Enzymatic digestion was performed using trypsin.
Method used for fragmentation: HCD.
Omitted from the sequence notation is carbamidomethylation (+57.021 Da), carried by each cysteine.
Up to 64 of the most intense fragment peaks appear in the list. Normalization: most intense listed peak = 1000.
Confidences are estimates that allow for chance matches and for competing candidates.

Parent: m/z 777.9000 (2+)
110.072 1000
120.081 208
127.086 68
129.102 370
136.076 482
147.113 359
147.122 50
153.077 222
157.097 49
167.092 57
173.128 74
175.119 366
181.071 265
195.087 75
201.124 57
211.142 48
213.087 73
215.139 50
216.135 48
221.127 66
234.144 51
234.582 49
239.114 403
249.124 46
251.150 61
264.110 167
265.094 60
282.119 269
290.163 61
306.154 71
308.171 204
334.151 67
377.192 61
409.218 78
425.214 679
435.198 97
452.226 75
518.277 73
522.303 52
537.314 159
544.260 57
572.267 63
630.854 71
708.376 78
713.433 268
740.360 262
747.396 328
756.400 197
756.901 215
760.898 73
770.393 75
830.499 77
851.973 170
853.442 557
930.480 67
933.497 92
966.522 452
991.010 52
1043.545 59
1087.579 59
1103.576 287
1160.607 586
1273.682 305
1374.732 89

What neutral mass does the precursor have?
(m/z − 1.00728) × 2 = 1553.785 Da.

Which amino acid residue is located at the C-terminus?
Arginine, R.

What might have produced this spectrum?
[+43.0058]-HTLGHLLSLDSYR (probable)

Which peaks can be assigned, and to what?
{"110.072": "imm. H", "136.076": "imm. Y", "153.077": "a1", "167.092": "int(GH-CO)", "173.128": "int(LS-CO)", "175.119": "y1", "181.071": "b1", "195.087": "int(GH)", "201.124": "int(LS)", "215.139": "int(TL)", "251.150": "int(HL)", "264.110": "b2-H2O", "282.119": "b2", "308.171": "int(LGH)", "377.192": "b3-H2O", "409.218": "int(TLGH)", "425.214": "y3", "452.226": "b4", "740.360": "y6", "853.442": "y7", "966.522": "y8", "1103.576": "y9", "1160.607": "y10", "1273.682": "y11", "1374.732": "y12"}

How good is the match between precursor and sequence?
The theoretical m/z is 777.9048, which gives an error of -6.2 ppm.

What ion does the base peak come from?
Ion imm. H is the peak at m/z 110.072: the immonium ion of histidine.

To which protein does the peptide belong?
Procollagen-lysine,2-oxoglutarate 5-dioxygenase 1 (PLOD1, Q02809), residues 500 to 512.

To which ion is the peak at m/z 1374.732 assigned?
Identity of m/z 1374.732: y12 - the last 12 residues (TLGHLLSLDSYR), charge 1+.